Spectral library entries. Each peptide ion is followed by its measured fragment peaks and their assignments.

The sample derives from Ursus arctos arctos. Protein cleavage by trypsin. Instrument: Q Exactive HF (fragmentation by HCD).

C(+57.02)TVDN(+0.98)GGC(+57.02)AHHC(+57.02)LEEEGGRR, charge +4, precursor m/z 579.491
977.892 0.23 <y(17)^2+>; 941.492 0.14; 920.388 0.28 <y(16)^2+>; 862.871 0.39 <y(15)^2+>; 834.352 0.14 <y(14)^2+>; 804.449 0.28; 795.402 0.19; 769.377 0.19
747.429 0.22; 725.830 0.18 <y(12)^2+>; 712.357 0.22; 691.362 0.38; 690.315 0.30 <y(11)^2+>; 682.320 0.18; 652.269 0.42 <y(17)^3+>; 643.827 0.34
634.339 0.19; 621.787 0.38 <y(10)^2+>; 613.926 0.44 <y(16)^3+>; 575.585 0.64 <y(15)^3+>; 570.784 0.15; 570.300 0.27; 553.260 0.21 <y(9)^2+>; 552.760 0.12
524.242 0.13; 471.257 1.00; 411.161 0.22; 354.142 0.34; 343.142 0.16 <b(3)-H2O>; 262.087 0.20 <b(2)>; 251.148 0.13; 244.074 0.25 <b(2)-H2O>
234.091 0.36 <a(2)>; 209.271 0.28; 204.133 0.15; 201.122 0.14 <int. TV>; 189.068 0.20; 175.119 0.24 <y(1)>; 173.129 0.27 <int. TV-CO>; 171.077 0.19
How sure: 0.98

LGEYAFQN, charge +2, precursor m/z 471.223
534.257 0.11 <b(5)>; 506.263 0.07 <a(5)>; 489.236 0.05; 421.172 0.11 <int. GEYA>; 391.160 0.06 <y(3)-NH3>; 374.135 0.05; 371.193 0.05; 350.136 0.14 <int. GEY>
300.156 0.14 <b(3)>; 293.113 0.05 <int. EY>; 276.134 0.10 <int. FQ>; 244.093 0.11 <y(2)-NH3>; 243.110 0.08 <y(2)-H2O>; 235.108 0.07 <int. YA>; 227.067 0.16; 219.114 0.06 <int. AF>
191.118 0.06 <int. AF-CO>; 187.072 0.12 <int. GE>; 175.119 0.06; 171.113 0.10 <b(2)>; 165.103 0.06; 159.077 0.08 <int. GE-CO>; 147.113 0.06; 141.066 0.07
136.076 0.26 <imm(Y)>; 133.061 0.28 <y(1)>; 129.103 0.16; 120.081 1.00 <imm(F)>; 115.050 0.06 <y(1)-H2O>; 110.072 0.16; 102.055 0.11 <imm(E)>; 101.072 0.24 <imm(Q)>
98.024 0.05; 88.040 0.20; 86.097 0.39 <imm(L/I)>; 84.081 0.16; 84.045 0.32 <imm(E-H2O)>; 74.061 0.07; 72.082 0.32; 70.066 0.17
How sure: 0.95

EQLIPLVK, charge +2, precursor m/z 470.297
757.362 0.06; 739.352 0.05; 682.488 0.10 <y(6)>; 610.295 0.34; 569.404 0.10 <y(5)>; 523.263 0.07; 456.319 0.78 <y(4)>; 353.183 0.21 <b(3)-H2O>
330.182 0.40; 325.188 0.10; 310.213 0.16 <int. PLV>; 302.186 0.08; 258.109 0.07 <b(2)>; 246.182 0.22 <y(2)>; 240.098 0.32 <b(2)-H2O>; 223.071 0.04
212.104 0.08; 211.145 0.29 <int. IP>; 209.791 0.04; 199.181 0.08; 183.149 0.10 <int. IP-CO>; 175.119 0.08; 173.129 0.16; 155.118 0.13
147.113 0.13 <y(1)>; 147.077 0.06; 136.076 0.21; 130.087 0.06 <y(1)-NH3>; 129.103 0.11 <y(1)-H2O>; 129.066 0.25; 126.092 0.06; 120.081 0.39
110.072 0.08; 102.055 0.13 <a(1)>; 86.097 1.00 <imm(L/I)>; 84.081 0.09 <imm(K-NH3)>; 84.045 0.21 <imm(E-H2O)>; 72.081 0.19 <imm(V)>; 70.066 0.11 <imm(P)>; 70.029 0.06
How sure: 0.99

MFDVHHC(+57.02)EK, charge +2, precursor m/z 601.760
1071.468 0.19 <y(8)>; 925.384 0.16; 924.402 0.56 <y(7)>; 809.374 0.26 <y(6)>; 801.905 0.38; 745.363 0.36; 741.388 0.10; 732.867 0.11
710.306 0.45 <y(5)>; 664.330 0.10; 663.838 0.17; 573.246 0.77 <y(4)>; 536.239 0.36 <y(8)^2+>; 462.703 0.14 <y(7)^2+>; 436.187 0.35 <y(3)>; 405.191 0.19 <y(6)^2+>
394.144 0.48 <b(3)>; 355.656 0.14 <y(5)^2+>; 298.098 0.22 <int. HC(+57.02)>; 279.117 0.18 <b(2)>; 275.126 0.15 <int. HH>; 251.122 1.00 <a(2)>; 227.176 0.10; 206.100 0.31
201.124 0.30; 199.181 0.10; 187.144 0.15; 187.109 0.13; 175.119 0.43; 173.129 0.65; 147.113 0.27 <y(1)>; 136.076 0.30
130.087 0.18 <y(1)-NH3>; 129.103 0.45 <y(1)-H2O>; 120.081 0.27 <imm(F)>; 110.072 0.46 <imm(H)>; 104.053 0.76 <imm(M)>; 101.071 0.12; 86.097 0.66; 84.082 0.32 <imm(K-NH3)>
How sure: 0.99

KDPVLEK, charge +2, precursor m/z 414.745
585.362 0.31 <y(5)>; 567.351 0.02 <y(5)-H2O>; 488.309 0.06 <y(4)>; 457.265 0.02; 439.256 0.10 <int. PVLE>; 411.261 0.03; 389.240 0.20 <y(3)>; 357.233 0.02
348.719 0.02; 310.213 0.11 <int. PVL>; 293.184 0.10 <y(5)^2+>; 276.156 0.12 <y(2)>; 258.145 0.12 <y(2)-H2O>; 244.130 0.04 <b(2)>; 243.135 0.04; 241.118 0.04
240.135 0.05; 227.101 0.03 <b(2)-NH3>; 226.119 0.23 <b(2)-H2O>; 215.140 0.02; 213.124 0.04; 209.093 0.17; 198.124 0.03; 197.129 0.20
184.108 0.08; 175.119 0.03; 169.134 0.14; 147.113 0.21 <y(1)>; 130.087 0.15 <y(1)-NH3>; 129.103 1.00 <y(1)-H2O>; 129.067 0.03; 102.056 0.07 <imm(E)>
101.108 0.02 <a(1)>; 88.040 0.02 <imm(D)>; 86.097 0.19 <imm(L/I)>; 85.066 0.03; 84.081 0.95 <imm(K-NH3)>; 84.045 0.07 <imm(E-H2O)>; 72.082 0.08 <imm(V)>; 70.066 0.30 <imm(P)>
How sure: 0.98